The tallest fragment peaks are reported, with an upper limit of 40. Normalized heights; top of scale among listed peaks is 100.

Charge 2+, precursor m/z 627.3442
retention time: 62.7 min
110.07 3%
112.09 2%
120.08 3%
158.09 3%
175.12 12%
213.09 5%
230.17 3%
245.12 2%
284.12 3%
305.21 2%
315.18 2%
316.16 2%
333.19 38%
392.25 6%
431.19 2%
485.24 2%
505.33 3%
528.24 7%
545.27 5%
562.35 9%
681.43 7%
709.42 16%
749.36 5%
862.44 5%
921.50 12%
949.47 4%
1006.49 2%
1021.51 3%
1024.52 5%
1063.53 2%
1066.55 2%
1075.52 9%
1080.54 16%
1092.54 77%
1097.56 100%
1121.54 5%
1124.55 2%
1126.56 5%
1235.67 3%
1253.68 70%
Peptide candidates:
#1 [+304.2071]-SLGFPDASR, probability 99%
Modified residues: a TMTpro tag on the N-terminus; Theoretical neutral mass: 1252.6736 Da; Precursor error: +0.2 ppm; Backbone bonds with an ion: 6 of 8; Neutral mass: 1252.674 Da
What each peak is: y1 (175.12), y3 (333.19), y5 (545.27), y7 (749.36), y8 (862.44), b1 (392.25), b2 (505.33), b3 (562.35), b4 (709.42), b6 (921.50), y1-NH3 (158.09), y2-NH3 (245.12), y3-H2O (315.18), y3-NH3 (316.16), y4-NH3 (431.19), y5-NH3 (528.24), a4 (681.43), parent (1253.68), internal-PDA (284.12), imm. R-NH3 (112.09), imm. F (120.08), whole tag (305.21)

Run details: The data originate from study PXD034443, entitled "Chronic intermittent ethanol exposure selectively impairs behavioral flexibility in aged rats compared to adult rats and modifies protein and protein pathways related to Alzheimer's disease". The sample comes from Rattus norvegicus. Sample conditions: material: hippocampus; time: young adult (8 weeks old at start); tmt mix: ethanol gavage and water gavage rats; fraction: 4. Cleaved with trypsin. The instrument in this experiment was Q Exactive HF.